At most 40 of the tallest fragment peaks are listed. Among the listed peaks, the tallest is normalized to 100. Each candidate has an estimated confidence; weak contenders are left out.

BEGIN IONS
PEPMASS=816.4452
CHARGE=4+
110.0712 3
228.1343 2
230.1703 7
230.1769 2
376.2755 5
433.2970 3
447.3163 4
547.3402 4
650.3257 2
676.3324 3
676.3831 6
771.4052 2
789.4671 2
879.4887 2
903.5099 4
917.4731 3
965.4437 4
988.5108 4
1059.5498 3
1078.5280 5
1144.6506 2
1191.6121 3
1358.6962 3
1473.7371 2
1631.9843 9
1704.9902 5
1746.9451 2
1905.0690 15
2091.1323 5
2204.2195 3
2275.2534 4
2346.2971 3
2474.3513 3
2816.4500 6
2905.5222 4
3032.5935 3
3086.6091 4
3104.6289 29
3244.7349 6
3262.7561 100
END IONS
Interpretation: (+229.16)-QC(+57.02)ASLQAAIADAEQRGEMALK(+229.16)DAK(+229.16) [90%]
Modified residues: a TMT 6/10/11-plex tag on the N-terminus, carbamidomethylation on C2, a TMT 6/10/11-plex tag on K21 and a TMT 6/10/11-plex tag on K24
Formula: C129[13C]12H239N36[15N]3O44S2
Share of listed intensity explained: 65%
Backbone bonds with an ion: 11 of 23
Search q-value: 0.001
Protein match: Keratin, type II cytoskeletal 6C (KRT6C, P48668)
Protein positions: 401-424
Taxon: Homo sapiens
Neutral mass: 3261.752 Da
Stretches of unproven order: C2-S4, A10-D11, A12-E13, Q14-D22
Peak annotations:
376.28	y1
447.32	y2
1704.99	y11
1905.07	y13
2091.13	y15
2204.22	y16
2275.25	y17
2346.30	y18
2474.35	y19
2905.52	y23
676.33	b4
917.47	b6
988.51	b7
1059.55	b8
1358.70	b11
2816.45	b22
771.41	b5-18
3262.76	prec
230.17	tag ion

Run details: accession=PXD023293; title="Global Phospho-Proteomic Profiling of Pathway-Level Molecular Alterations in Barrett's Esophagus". Sample: Homo sapiens. Pilot study mapping proteome and phosphoproteome changes in Barrett's esophagus lesions versus paired adjacent normal squamous tissue and biopsies from non-Barrett's patients. Two cohorts of ten biopsies each (discovery, deeply fractionated; validation, shallow) were TMT-multiplexed, with phosphopeptide enrichment. Proteins were subjected to digestion with trypsin. Tandem mass spectra were obtained on Q Exactive HF-X. Charge deconvolution was applied to those fragments whose charge was readable.